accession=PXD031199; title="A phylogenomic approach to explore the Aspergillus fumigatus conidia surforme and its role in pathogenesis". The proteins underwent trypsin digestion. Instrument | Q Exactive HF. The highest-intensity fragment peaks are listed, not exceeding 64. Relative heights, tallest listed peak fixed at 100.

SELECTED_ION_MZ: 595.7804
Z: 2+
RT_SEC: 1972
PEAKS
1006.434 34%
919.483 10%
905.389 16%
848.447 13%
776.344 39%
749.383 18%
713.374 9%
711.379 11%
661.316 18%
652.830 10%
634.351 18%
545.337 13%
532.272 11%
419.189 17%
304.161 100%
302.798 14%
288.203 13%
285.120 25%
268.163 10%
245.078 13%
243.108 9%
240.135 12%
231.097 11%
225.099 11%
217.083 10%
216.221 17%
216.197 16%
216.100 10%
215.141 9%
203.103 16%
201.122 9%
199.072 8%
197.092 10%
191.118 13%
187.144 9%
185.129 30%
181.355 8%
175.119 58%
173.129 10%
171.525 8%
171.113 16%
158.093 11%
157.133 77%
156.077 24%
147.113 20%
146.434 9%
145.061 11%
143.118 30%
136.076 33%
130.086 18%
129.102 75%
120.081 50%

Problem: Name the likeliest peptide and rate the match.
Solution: ALTEDEIDER
Match probability: 99%

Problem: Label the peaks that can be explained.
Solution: a2 (157.13), y1-NH3 (158.09), y1 (175.12), b2 (185.13), b3-H2O (268.16), y2 (304.16), y3 (419.19), y4 (532.27), y5 (661.32), y6 (776.34), y7 (905.39), y8 (1006.43)

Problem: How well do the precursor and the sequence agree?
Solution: Computed m/z 595.7804, giving 0.0 ppm error.